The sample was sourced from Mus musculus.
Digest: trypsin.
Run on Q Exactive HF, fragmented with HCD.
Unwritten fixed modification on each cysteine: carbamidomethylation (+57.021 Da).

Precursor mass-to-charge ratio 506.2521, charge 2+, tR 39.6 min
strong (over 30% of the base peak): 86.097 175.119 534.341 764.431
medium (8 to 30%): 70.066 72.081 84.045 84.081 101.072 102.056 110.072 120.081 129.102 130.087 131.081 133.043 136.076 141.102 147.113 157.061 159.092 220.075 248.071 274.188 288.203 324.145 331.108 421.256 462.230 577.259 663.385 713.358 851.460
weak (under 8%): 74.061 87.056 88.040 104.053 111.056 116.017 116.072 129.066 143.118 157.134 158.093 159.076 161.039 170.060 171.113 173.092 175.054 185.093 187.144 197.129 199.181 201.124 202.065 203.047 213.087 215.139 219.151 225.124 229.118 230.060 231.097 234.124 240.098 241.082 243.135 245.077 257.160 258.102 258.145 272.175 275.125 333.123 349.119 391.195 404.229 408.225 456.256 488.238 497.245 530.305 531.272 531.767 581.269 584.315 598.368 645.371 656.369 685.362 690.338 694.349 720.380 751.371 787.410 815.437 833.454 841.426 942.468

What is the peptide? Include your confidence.
CSTELFVR 99%

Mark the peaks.
86.097 immonium L/I; 764.431 y6; 534.341 y4; 175.119 y1; 133.043 a1; 220.075 a2; 421.256 y3; 120.081 immonium F; 663.385 y5; 84.045 immonium E-H2O; 72.081 immonium V; 102.056 immonium E; 248.071 b2; 851.460 y7; 331.108 b3-H2O; 274.188 y2; 497.245 precursor-H2O++; 74.061 immonium T; 257.160 y2-NH3; 213.087 int TE-H2O; 230.060 b2-H2O; 231.097 int TE; 215.139 int EL-CO; 349.119 b3; 645.371 y5-H2O; 243.135 int EL; 158.093 y1-NH3; 833.454 y7-H2O; 404.229 y3-NH3; 225.124 int EL-H2O

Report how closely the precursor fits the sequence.
Taking 506.2500 as the calculated m/z, the error equals +4.1 ppm.

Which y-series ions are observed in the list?
y1, y2, y3, y4, y5, y6 and y7.

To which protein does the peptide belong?
Myosin-binding protein C, slow-type (Mybpc1, A0A571BEN1), residues 318 to 325.

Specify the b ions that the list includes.
b2 and b3.